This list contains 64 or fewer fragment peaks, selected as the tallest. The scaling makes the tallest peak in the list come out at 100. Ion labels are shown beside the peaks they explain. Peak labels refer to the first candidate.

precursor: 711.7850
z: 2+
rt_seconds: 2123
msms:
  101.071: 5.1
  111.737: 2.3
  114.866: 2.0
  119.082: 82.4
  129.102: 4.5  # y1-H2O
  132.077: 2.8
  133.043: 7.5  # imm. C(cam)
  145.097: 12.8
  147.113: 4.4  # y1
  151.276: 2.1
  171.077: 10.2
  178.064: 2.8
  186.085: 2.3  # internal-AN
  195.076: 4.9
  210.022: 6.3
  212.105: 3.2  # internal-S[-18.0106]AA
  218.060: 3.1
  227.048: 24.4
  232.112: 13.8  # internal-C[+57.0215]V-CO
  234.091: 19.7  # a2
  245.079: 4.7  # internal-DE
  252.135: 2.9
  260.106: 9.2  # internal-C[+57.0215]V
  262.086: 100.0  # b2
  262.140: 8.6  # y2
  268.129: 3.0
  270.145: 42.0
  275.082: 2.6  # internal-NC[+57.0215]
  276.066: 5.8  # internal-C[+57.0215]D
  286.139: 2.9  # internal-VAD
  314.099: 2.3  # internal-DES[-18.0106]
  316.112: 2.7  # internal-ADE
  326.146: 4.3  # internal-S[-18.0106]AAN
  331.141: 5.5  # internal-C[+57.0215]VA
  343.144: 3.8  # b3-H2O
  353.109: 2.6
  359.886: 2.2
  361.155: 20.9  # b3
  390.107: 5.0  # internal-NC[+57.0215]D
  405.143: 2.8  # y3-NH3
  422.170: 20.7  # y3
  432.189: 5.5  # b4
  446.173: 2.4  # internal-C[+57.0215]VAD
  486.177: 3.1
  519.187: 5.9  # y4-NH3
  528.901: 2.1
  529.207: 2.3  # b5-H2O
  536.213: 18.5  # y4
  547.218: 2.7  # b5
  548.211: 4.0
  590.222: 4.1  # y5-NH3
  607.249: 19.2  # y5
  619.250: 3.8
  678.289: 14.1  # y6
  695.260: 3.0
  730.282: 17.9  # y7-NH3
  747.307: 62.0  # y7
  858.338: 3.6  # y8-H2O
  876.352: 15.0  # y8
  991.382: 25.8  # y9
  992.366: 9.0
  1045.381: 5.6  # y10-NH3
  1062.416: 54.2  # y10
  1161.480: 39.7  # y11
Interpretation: TC[+57.0215]VADES[-18.0106]AANC[+57.0215]DK [very likely, 90%]
PTMs: carbamidomethylation on C2, dehydration on S7 and carbamidomethylation on C11; Backbone bonds with an ion: 11 of 12; Protein's organism: Mus musculus; Precursor neutral mass: 1421.555 Da

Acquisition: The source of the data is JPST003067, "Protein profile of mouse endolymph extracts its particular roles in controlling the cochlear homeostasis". The biological material was derived from Mus musculus. The study profiles the proteins of mouse cochlear endolymph and perilymph to infer their roles in cochlear homeostasis. Fluid from C57BL/6J mice was analysed by LC-MS/MS. The sample: strain: C57BL/6J. Proteins were digested with trypsin. Which instrument? Q Exactive.